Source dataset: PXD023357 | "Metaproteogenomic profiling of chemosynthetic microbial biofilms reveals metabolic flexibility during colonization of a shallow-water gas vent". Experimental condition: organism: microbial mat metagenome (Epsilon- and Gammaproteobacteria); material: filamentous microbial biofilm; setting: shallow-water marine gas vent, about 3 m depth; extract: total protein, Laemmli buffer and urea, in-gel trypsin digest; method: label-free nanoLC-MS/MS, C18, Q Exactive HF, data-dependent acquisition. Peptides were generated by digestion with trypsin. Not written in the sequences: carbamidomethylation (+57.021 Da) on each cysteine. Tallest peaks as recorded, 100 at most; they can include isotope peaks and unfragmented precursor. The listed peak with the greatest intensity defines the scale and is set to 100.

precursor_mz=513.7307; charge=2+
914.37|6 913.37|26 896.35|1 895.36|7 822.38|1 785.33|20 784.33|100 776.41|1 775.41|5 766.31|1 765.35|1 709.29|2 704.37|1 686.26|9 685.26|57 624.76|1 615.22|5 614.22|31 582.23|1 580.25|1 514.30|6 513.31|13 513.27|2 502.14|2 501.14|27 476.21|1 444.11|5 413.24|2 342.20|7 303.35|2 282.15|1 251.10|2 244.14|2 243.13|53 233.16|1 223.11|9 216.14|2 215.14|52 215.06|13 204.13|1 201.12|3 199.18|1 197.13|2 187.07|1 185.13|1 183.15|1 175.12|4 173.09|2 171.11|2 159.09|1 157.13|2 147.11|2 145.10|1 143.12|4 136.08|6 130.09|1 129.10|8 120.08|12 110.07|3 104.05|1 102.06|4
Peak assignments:
Imm-E	102.06
VA-CO internal	143.12
AL-CO internal	157.13
VA internal	171.11
AL internal	185.13
a2	215.14
a2 iso1	216.14
b2	243.13
b2 iso1	244.14
b3	342.20
b4	413.24
y4	444.11
y5	501.14
y5 iso1	502.14
y6	614.22
y6 iso1	615.22
y7	685.26
y7 iso1	686.26
y8-H2O	766.31
y8	784.33
y8 iso1	785.33
y9-H2O	895.36
y9	913.37
y9 iso1	914.37
Peptide call: LEVALGGCEG plus a sodium ion in place of a proton (+21.982 Da), site not determined
Confidence: 90%